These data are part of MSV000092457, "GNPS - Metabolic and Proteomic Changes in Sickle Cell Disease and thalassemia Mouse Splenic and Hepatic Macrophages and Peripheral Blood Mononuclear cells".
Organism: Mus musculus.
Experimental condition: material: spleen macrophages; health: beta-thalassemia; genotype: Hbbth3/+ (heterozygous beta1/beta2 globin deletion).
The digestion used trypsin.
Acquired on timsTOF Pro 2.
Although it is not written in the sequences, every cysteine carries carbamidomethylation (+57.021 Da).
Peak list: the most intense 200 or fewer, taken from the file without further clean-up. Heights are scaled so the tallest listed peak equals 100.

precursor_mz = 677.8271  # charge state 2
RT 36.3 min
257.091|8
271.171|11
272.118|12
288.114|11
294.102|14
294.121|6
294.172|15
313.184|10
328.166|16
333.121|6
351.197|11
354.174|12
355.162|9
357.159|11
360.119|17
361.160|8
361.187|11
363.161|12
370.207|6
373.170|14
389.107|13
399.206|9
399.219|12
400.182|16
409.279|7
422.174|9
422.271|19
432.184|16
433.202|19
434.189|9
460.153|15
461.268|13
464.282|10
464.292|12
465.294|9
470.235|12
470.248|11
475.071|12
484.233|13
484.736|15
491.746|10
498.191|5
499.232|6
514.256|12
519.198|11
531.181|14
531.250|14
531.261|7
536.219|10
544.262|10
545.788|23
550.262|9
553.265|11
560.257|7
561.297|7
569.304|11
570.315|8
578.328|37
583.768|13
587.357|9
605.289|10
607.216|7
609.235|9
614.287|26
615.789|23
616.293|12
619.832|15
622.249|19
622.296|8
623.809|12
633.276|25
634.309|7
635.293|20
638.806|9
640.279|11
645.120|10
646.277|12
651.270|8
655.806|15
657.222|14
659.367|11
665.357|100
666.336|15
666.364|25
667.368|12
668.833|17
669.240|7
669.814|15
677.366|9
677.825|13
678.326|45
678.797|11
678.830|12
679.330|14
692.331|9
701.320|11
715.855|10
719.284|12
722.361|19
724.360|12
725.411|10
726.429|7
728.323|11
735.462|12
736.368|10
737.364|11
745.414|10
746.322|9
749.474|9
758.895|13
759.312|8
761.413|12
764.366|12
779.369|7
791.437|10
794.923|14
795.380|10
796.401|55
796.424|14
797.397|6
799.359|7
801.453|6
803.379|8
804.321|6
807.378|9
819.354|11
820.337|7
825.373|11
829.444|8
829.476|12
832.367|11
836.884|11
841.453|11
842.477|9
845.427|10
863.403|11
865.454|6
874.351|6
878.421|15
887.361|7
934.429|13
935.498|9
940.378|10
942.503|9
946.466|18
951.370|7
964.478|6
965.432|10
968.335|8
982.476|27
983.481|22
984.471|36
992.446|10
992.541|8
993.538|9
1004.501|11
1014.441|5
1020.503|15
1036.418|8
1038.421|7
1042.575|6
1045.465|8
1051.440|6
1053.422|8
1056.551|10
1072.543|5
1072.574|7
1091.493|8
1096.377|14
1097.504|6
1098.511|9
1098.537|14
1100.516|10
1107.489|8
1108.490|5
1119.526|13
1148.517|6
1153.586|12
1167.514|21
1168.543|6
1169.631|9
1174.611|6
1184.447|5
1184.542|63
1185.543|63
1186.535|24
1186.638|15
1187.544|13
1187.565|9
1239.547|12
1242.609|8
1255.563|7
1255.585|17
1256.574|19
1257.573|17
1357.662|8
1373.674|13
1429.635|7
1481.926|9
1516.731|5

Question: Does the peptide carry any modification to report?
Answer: No, none to report.

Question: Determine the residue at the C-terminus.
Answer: Lysine, written K.

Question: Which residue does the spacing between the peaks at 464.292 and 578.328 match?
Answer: The match is asparagine (N): gap 114.036, residue mass 114.043.

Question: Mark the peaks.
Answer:
y3 351.197
y4 464.292
y5 578.328
y6 665.357
y7 796.401
y8 982.476
y8 2+ 491.746
y9 1097.504
y10 1184.542
y11 1255.585
b4 373.170
y5-NH3 561.297
y7-NH3 779.369
y8-H2O 964.478
y10-NH3 1167.514
y10-H2O 2+ 583.768
b4-H2O 355.162
b7-H2O 759.312
b8-NH3 874.351
precursor-H2O 2+ 668.833
precursor 2+ 677.825
internal-MSN 333.121
internal-WMSN 519.198
y6 M+1 666.364
y6 M+2 667.368
y7 M+1 797.397
y8 M+1 983.481
y10 M+1 1185.543

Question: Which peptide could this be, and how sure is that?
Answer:
1. VASDWMSNLGFK (prob. 99%)